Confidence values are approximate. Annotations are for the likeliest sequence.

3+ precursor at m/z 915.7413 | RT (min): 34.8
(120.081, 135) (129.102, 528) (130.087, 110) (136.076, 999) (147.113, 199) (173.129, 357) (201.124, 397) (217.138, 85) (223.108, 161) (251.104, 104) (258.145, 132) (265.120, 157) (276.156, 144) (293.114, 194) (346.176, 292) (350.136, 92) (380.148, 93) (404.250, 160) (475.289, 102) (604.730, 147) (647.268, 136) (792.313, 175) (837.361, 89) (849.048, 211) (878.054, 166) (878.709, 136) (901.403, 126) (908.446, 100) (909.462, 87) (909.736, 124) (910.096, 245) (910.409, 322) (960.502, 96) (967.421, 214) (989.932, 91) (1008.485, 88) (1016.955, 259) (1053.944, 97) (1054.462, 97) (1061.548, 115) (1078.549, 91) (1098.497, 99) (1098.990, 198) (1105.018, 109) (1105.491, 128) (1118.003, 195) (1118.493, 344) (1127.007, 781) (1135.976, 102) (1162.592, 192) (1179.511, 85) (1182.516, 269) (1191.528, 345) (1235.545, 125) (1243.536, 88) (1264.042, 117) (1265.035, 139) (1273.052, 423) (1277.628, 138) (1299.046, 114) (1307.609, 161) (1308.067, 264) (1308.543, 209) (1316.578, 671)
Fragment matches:
147.11: y1
276.16: y2
404.25: y3
475.29: y4
960.50: y8
1061.55: y9
1162.59: y10
1277.63: y11
967.42: y16^2
1016.96: y17^2
1098.50: y18^2
1127.01: y19^2
1191.53: y20^2
1273.05: y21^2
1316.58: y22^2
878.05: y22^3
201.12: b2
1235.55: b21^2
129.10: y1-H2O
130.09: y1-NH3
258.15: y2-H2O
901.40: y15-NH3^2
1118.00: y19-H2O^2
1118.49: y19-NH3^2
1182.52: y20-H2O^2
1264.04: y21-H2O^2
1308.07: y22-NH3^2
346.18: b3-H2O
173.13: a2
909.74: parent-H2O^3
223.11: SY-CO internal
251.10: SY internal
265.12: YE-CO internal
293.11: YE internal
350.14: YEG internal
380.15: SYE internal
120.08: immonium F
136.08: immonium Y
1098.99: y18^2 isotope
Call: ISYEGYVDENLFDTTNEELAKEK, carrying a calcium ion in place of two protons (+37.947 Da) at an undetermined site [fairly high]
Protein: peptidylprolyl isomerase (slyD, Q6LZQ2) | Organism: Methanococcus maripaludis | Precursor neutral mass: 2744.202 Da

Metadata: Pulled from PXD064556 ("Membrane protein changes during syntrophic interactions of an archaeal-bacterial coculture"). The study's record names Nitratidesulfovibrio vulgaris str. Hildenborough and Methanococcus maripaludis S2. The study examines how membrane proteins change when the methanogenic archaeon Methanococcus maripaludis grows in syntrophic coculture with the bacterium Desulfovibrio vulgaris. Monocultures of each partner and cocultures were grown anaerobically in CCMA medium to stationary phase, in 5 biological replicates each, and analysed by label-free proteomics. Sample conditions: treatment: monoculture; material: whole cells; medium: CCMA medium, anaerobic, 37 °C; time: stationary phase. The proteins were cleaved with trypsin. Mass spectrometer: Orbitrap Exploris 480. Fragmentation method: HCD.